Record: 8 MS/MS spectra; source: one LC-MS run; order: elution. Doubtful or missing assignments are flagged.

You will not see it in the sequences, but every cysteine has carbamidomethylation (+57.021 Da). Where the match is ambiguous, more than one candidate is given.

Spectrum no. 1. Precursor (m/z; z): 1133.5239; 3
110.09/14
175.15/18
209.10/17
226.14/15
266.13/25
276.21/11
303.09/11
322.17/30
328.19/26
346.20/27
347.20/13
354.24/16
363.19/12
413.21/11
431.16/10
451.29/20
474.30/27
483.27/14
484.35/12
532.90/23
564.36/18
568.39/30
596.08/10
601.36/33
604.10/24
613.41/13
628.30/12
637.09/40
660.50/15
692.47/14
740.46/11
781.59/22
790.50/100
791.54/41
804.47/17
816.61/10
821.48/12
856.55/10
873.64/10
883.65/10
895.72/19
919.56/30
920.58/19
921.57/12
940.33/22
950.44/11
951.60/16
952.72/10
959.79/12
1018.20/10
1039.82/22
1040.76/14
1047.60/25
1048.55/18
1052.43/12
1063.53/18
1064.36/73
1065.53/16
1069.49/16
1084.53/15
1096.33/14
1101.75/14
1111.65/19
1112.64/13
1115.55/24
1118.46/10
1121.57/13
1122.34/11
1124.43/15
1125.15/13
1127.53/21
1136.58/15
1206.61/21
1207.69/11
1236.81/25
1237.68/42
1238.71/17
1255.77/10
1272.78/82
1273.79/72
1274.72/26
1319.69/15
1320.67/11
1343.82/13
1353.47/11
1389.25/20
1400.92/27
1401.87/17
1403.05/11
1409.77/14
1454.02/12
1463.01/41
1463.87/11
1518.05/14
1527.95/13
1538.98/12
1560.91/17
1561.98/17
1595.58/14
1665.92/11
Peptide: AHHQFAEENAALCGAGTACGAPQKEPEIEFR picked at isotope +2
Chance of being right: 0.90
Competing matches: AHHQFAEEN[Deamidated]AALCGAGTACGAPQKEPEIEFR picked at isotope +1 (0.05)
Mods: only the fixed ones | Chemical formula: C144H218N44O48S2 | Calculated monoisotopic mass: 3395.5412 Da | Cleavages seen: 24 of 30 | Species: Toxoplasma gondii
Assignments under the best match: y1+ 175.15, y2+ 322.17, y3+ 451.29, y4+ 564.36, y6+ 790.50, y7+ 919.56, y8+ 1047.60, y10+ 1272.78, y10++ 637.09, y12+ 1400.92, y13+ 1560.91, y16++ 895.72, y18++ 959.79, y19++ 1039.82, y20++ 1096.33, y25++ 1353.47, b2+ 209.10, b3+ 346.20, b4+ 474.30, b6+ 692.47, b7+ 821.48, b8+ 950.44, b9+ 1064.36, b9++ 532.90, b10++ 568.39, b11+ 1206.61, b11++ 604.10, b12+ 1319.69, b12++ 660.50, b13++ 740.46, b17++ 883.65, b22++ 1111.65, b3-H2O+ 328.19, b15++ or b7-NH3+ 804.47, y14++ or y23+++ 816.61, y11+ or b26-H2O++ 1343.82, Imm-H 110.09, y6+ isotope 791.54, y7+ isotope 920.58, y8+ isotope 1048.55, b9+ isotope 1065.53, b11+ isotope 1207.69, y10+ isotope 1273.79, b12+ isotope 1320.67, y12+ isotope 1401.87, y13+ isotope 1561.98

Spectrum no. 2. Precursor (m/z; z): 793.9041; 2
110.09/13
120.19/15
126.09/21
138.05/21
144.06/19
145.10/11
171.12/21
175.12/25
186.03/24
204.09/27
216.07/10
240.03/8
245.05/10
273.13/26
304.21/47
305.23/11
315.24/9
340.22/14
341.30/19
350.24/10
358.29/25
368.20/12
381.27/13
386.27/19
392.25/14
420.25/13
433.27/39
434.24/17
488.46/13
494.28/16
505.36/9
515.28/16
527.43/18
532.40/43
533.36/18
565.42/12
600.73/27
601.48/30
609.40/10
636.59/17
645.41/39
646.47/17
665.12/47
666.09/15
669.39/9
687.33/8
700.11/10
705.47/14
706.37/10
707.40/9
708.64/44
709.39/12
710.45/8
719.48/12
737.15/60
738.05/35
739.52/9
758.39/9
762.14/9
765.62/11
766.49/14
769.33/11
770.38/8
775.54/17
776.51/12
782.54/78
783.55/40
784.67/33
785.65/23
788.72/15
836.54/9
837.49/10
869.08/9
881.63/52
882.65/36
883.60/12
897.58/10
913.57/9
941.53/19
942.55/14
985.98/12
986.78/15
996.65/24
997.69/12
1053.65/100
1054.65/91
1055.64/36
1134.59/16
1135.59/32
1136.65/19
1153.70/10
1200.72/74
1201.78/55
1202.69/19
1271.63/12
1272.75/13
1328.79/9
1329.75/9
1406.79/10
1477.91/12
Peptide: LGSGAFGDVHLVEER picked at isotope +1
Chance of being right: 0.99
Mods: none | Chemical formula: C69H108N20O23 | Calculated monoisotopic mass: 1584.7896 Da | Cleavages seen: 14 of 14 | Species: Toxoplasma gondii
Assignments: y1+ 175.12, y2+ 304.21, y3+ 433.27, y4+ 532.40, y5+ 645.41, y6+ 782.54, y7+ 881.63, y8+ 996.65, y9+ 1053.65, y9++ 527.43, y10+ 1200.72, y11+ 1271.63, y11++ 636.59, y12+ 1328.79, y12++ 665.12, y13++ 708.64, y14++ 737.15, b2+ 171.12, b4+ 315.24, b5+ 386.27, b6+ 533.36, b8+ 705.47, b10+ 941.53, b12+ 1153.70, b5-H2O+ 368.20, b8-H2O+ 687.33, a5+ 358.29, a6+ 505.36, a10+ 913.57, b6-H2O+ or y4-NH3+ 515.28, Imm-H 110.09, Imm-F 120.19, y5+ isotope 646.47, y6+ isotope 783.55, y7+ isotope 882.65, b10+ isotope 942.55, y8+ isotope 997.69, y10+ isotope 1201.78

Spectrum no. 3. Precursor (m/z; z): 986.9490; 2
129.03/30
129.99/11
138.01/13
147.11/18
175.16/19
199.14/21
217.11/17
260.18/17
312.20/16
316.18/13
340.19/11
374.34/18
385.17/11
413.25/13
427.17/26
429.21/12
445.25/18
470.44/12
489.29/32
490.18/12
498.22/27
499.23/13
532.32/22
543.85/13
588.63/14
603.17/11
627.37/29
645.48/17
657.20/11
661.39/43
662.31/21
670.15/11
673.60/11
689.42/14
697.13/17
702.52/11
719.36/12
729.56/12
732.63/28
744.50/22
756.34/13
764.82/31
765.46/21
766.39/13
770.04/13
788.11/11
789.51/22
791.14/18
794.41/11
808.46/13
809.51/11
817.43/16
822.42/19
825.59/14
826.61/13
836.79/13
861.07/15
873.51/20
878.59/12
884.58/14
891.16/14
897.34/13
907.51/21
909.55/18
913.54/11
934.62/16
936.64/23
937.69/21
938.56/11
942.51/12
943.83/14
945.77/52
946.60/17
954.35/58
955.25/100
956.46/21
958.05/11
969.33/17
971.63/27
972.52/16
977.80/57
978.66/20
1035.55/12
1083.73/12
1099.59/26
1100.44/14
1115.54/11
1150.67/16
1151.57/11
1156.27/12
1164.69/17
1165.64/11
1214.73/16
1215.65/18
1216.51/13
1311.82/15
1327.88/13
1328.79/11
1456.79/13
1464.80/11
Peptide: ESLDAELDKYM[Oxidation]GDDNIK picked at isotope +1
Chance of being right: 0.99
Mods: oxidation on M11 | Chemical formula: C82H130N20O34S | Calculated monoisotopic mass: 1970.8779 Da | Cleavages seen: 13 of 16 | Species: Toxoplasma gondii
Assignments: y1+ 147.11, y2+ 260.18, y3+ 374.34, y4+ 489.29, y6+ 661.39, y7+ 808.46, y8+ 971.63, y9+ 1099.59, y10+ 1214.73, y11+ 1327.88, y12+ 1456.79, y13++ 764.82, y15++ 878.59, b2+ 217.11, b4+ 445.25, b6+ 645.48, b8+ 873.51, b10+ 1164.69, b11+ 1311.82, b2-H2O+ 199.14, b3-H2O+ 312.20, b4-H2O+ 427.17, b5-H2O+ 498.22, b6-H2O+ 627.37, precursor-H2O++ 977.80, y4+ isotope 490.18, y6+ isotope 662.31, y8+ isotope 972.52, y9+ isotope 1100.44, b10+ isotope 1165.64, y11+ isotope 1328.79

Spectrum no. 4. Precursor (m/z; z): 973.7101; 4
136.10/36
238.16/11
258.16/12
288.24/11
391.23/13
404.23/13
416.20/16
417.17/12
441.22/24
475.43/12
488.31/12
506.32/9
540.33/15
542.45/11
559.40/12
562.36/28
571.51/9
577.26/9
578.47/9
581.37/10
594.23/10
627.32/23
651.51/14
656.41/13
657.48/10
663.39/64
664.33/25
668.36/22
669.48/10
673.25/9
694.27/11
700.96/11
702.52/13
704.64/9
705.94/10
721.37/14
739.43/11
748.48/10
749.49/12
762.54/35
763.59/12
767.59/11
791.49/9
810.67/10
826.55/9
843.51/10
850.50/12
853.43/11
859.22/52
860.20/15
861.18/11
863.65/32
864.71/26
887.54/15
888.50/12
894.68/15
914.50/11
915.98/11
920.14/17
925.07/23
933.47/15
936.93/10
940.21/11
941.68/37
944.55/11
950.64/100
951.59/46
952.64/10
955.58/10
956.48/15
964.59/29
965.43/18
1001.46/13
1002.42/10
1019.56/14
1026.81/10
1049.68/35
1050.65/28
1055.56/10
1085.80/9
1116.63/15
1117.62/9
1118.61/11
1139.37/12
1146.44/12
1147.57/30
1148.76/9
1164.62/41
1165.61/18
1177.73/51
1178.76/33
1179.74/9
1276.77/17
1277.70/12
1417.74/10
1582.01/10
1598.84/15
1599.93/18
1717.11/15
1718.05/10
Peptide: SAEQPNPYGGYPSSYPASYSAPSQQVQVSTVTSATGAR picked at isotope +1
Chance of being right: 0.98
Mods: none | Chemical formula: C168H252N46O61 | Calculated monoisotopic mass: 3889.8031 Da | Cleavages seen: 22 of 37 | Species: Toxoplasma gondii
Assignments: y4+ 404.23, y5+ 475.43, y6+ 562.36, y7+ 663.39, y8+ 762.54, y9+ 863.65, y10+ 950.64, y11+ 1049.68, y12+ 1177.73, y13+ 1276.77, y16++ 810.67, y17+ 1717.11, y17++ 859.22, y18++ 894.68, y20++ 1019.56, b3+ 288.24, b4+ 416.20, b6+ 627.32, b8+ 887.54, b9+ 944.55, b10+ 1001.46, b11+ 1164.62, b15+ 1598.84, b14-H2O+ 1417.74, y23++ or b11-NH3+ 1147.57, Imm-Y 136.10, y7+ isotope 664.33, y8+ isotope 763.59, y10+ isotope 951.59, y11+ isotope 1050.65, b11+ isotope 1165.61, y12+ isotope 1178.76, y13+ isotope 1277.70, b15+ isotope 1599.93, y17+ isotope 1718.05

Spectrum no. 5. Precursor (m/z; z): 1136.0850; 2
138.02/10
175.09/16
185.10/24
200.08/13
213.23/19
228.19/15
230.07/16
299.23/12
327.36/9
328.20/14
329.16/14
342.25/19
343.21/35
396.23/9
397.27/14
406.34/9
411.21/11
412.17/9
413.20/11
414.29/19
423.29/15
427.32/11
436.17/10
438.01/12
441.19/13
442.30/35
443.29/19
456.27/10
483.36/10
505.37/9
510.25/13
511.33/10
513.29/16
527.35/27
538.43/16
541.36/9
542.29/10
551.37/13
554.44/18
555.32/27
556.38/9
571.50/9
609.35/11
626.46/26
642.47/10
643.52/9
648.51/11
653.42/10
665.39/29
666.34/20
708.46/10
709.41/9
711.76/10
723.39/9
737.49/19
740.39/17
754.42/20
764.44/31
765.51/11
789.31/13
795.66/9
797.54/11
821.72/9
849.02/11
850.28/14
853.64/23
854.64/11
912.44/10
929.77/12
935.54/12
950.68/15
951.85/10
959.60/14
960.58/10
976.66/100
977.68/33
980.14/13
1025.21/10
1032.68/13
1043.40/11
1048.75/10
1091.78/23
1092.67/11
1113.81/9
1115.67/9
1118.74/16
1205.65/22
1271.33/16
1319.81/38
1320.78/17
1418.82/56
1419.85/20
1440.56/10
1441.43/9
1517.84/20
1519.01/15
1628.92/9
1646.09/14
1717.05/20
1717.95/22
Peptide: LVN[Deamidated]NIAQVVNNDPDVNQYLK
Chance of being right: 0.75
Competing matches: LVNN[Deamidated]IAQVVNNDPDVNQYLK (0.25)
Species: Toxoplasma gondii
Assignments under the best match: y3+ 423.29, y4+ 551.37, y5+ 665.39, y6+ 764.44, y8+ 976.66, y9+ 1091.78, y10+ 1205.65, y11+ 1319.81, y12+ 1418.82, y13+ 1517.84, y14+ 1646.09, y15+ 1717.05, b2+ 213.23, b3+ 328.20, b4+ 442.30, b5+ 555.32, b6+ 626.46, b7+ 754.42, b8+ 853.64, y3-NH3+ 406.34, y8-NH3+ 959.60, b5-NH3+ 538.43, b6-NH3+ 609.35, b7-NH3+ 737.49, b9-NH3+ 935.54, b10-H2O+ 1048.75, a2+ 185.10, a4+ 414.29, a5+ 527.35, b5+ isotope 556.38, y6+ isotope 765.51, b8+ isotope 854.64, y8-NH3+ isotope 960.58, y8+ isotope 977.68, y9+ isotope 1092.67, y11+ isotope 1320.78, y12+ isotope 1419.85, y13+ isotope 1519.01, y15+ isotope 1717.95

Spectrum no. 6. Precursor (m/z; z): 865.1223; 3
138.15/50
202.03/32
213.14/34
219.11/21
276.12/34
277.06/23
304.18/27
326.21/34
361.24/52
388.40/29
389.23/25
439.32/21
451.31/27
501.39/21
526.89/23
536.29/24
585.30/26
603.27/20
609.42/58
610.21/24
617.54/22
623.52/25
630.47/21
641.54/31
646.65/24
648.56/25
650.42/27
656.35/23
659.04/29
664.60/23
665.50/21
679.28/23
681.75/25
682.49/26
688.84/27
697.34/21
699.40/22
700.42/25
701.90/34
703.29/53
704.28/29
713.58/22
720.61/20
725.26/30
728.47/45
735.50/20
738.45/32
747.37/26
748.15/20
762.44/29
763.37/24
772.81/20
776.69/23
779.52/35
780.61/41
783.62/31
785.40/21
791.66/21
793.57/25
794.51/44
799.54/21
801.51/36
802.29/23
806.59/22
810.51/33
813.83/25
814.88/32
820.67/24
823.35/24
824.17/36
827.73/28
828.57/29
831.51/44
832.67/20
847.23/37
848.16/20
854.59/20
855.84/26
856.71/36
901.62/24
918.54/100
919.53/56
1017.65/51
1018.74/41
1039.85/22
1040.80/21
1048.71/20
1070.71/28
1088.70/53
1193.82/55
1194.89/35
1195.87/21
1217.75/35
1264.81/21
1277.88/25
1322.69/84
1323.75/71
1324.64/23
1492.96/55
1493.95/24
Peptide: VLLLDQETTGM[Oxidation]VSTAVSQSDILQK picked at isotope +1
Chance of being right: 0.99
Mods: oxidation on M11 | Chemical formula: C110H190N28O41S | Calculated monoisotopic mass: 2591.3364 Da | Cleavages seen: 14 of 23 | Species: Toxoplasma gondii
Assignments: y2++ 138.15, y3+ 388.40, y4+ 501.39, y7+ 831.51, y8+ 918.54, y9+ 1017.65, y10+ 1088.70, b2+ 213.14, b3+ 326.21, b4+ 439.32, b6+ 682.49, b10+ 1070.71, b11+ 1217.75, b12++ 659.04, b7-H2O+ 793.57, b7-NH3+ 794.51, b15-H2O++ 779.52, y7+ isotope 832.67, y8+ isotope 919.53, y9+ isotope 1018.74

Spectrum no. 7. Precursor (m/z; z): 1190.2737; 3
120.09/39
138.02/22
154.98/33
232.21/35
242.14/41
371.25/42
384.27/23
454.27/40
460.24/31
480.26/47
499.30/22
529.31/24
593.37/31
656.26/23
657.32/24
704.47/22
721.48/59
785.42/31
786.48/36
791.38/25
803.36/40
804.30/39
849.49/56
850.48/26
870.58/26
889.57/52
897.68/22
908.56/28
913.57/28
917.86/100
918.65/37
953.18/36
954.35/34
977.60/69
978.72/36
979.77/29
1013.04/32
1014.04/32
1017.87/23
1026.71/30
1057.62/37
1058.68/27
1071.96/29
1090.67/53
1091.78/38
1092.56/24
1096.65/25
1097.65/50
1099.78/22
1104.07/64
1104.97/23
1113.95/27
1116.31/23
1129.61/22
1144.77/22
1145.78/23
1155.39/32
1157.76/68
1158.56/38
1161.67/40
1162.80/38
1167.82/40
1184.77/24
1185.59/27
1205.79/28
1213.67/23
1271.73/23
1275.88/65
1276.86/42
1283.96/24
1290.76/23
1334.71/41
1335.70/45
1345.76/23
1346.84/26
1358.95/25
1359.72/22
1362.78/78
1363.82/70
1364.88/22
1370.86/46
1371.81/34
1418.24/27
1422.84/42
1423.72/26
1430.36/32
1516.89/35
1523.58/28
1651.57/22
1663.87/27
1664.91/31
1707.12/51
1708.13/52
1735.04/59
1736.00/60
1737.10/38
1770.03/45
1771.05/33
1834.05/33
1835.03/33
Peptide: GALFASVSRPAFASPGFAPSGGLSSSALQQQLTM[Oxidation]GR picked at isotope +1
Chance of being right: 0.99
Mods: oxidation on M34 | Chemical formula: C156H247N45O49S | Calculated monoisotopic mass: 3566.7940 Da | Cleavages seen: 20 of 35 | Species: Toxoplasma gondii
Assignments: y2+ 232.21, y4+ 480.26, y5+ 593.37, y6+ 721.48, y7+ 849.49, y8+ 977.60, y9+ 1090.67, y10+ 1161.67, y12+ 1335.70, y13+ 1422.84, y18+ 1834.05, y18++ 917.86, y19++ 953.18, y20++ 1026.71, y28++ 1418.24, b3+ 242.14, b5+ 460.24, b9+ 889.57, b11+ 1057.62, b13+ 1275.88, b14+ 1362.78, b16+ 1516.89, b18+ 1735.04, y6-NH3+ 704.47, b4-H2O+ 371.25, b14-NH3+ 1345.76, b11++ or b6-H2O+ 529.31, b17+ or y33++ 1663.87, Imm-F 120.09, y7+ isotope 850.48, y8+ isotope 978.72, b11+ isotope 1058.68, y9+ isotope 1091.78, b13+ isotope 1276.86, b14+ isotope 1363.82, y13+ isotope 1423.72, b18+ isotope 1736.00, y18+ isotope 1835.03

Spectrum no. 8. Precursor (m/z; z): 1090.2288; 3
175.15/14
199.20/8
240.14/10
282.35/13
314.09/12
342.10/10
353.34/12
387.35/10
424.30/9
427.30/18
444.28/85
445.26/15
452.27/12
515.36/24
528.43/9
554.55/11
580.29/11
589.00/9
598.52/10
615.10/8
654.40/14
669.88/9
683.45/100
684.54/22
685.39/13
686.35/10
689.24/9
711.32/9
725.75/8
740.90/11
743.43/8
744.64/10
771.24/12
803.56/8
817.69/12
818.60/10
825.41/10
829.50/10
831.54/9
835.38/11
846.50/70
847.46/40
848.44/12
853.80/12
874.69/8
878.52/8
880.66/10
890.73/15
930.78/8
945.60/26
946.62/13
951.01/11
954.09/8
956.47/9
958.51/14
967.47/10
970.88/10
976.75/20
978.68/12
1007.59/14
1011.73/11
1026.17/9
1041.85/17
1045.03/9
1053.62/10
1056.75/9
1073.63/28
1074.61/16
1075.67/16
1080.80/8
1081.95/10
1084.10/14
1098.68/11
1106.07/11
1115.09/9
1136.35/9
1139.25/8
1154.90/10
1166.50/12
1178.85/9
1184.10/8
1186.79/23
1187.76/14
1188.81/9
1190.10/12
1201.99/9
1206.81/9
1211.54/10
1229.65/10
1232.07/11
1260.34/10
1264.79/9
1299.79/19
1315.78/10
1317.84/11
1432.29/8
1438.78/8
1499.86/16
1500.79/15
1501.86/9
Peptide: GSEQTSLGSLSQAAPLAAVGQQLQVYPAAPGDR picked at isotope +1
Chance of being right: 0.65
Competing matches: GSEQTSLGSLSQAAPLAAVGQQ[Deamidated]LQVYPAAPGDR (0.15); GSEQTSLGSLSQAAPLAAVGQQLQ[Deamidated]VYPAAPGDR (0.05)
Species: Toxoplasma gondii
Assignments under the best match: y1+ 175.15, y4+ 444.28, y5+ 515.36, y7+ 683.45, y8+ 846.50, y9+ 945.60, y10+ 1073.63, y11+ 1186.79, y14+ 1499.86, y20++ 1011.73, y23++ 1154.90, b22++ 1041.85, y4-NH3+ 427.30, b8-NH3+ 743.43, b13-NH3+ 1229.65, b9-H2O+ or y8-NH3+ 829.50, precursor-H2O+++ 1084.10, y4+ isotope 445.26, y7+ isotope 684.54, y9+ isotope 946.62, y10+ isotope 1074.61, y11+ isotope 1187.76, y14+ isotope 1500.79

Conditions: Source organism: Toxoplasma gondii. The digest was prepared with trypsin. The instrument used was Orbitrap Eclipse. Expect fragment mass errors of up to 0.5 m/z.